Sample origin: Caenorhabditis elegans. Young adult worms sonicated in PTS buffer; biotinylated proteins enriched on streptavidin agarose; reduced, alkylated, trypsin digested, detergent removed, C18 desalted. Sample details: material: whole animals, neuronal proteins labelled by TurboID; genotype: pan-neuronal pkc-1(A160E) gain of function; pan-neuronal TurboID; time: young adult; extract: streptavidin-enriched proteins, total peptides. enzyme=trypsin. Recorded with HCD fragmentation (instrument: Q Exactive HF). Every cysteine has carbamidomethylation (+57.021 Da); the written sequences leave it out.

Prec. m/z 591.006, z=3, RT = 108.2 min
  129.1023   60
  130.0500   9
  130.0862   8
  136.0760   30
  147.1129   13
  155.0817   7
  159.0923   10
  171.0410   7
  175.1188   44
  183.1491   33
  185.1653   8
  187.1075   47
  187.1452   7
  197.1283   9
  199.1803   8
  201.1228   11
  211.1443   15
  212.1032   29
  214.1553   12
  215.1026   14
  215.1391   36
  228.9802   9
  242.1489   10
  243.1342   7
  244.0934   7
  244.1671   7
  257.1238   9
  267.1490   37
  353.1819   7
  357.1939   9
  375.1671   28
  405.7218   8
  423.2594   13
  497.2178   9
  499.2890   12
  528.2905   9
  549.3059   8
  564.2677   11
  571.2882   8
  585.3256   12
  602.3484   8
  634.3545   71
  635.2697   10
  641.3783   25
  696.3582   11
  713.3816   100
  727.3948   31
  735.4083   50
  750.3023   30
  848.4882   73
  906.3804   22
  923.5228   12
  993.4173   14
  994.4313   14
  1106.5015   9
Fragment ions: 129.1023 [y1-18] | 130.0862 [y1-17] | 136.0760 [Imm-Y] | 147.1129 [y1] | 183.1491 [int. PL-28] | 187.1075 [a2] | 187.1452 [int. LT-28] | 197.1283 [int. LT-18] | 211.1443 [int. PL] | 212.1032 [int. PN] | 215.1026 [b2] | 215.1391 [int. LT] | 243.1342 [int. LE] | 357.1939 [b6^2+] | 375.1671 [int. PNY] | 405.7218 [b7^2+] | 423.2594 [y3] | 499.2890 [int. KLEQ] | 585.3256 [b5] | 634.3545 [y5] | 696.3582 [b6-17] | 713.3816 [b6] | 735.4083 [y6] | 848.4882 [y7] | 923.5228 [b8]
Peptide: DVKLEQPLLTPNYLK
Est. probability: 99%
Formula: C82H135N19O24
Matched intensity: 63%
Bond coverage: 9 of 14
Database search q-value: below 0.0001
Protein: GRAM domain-containing protein (C18B2.4, Q18075)
Order not shown by the fragments: D1-V2, K3-E5, P11-N12, Y13-L14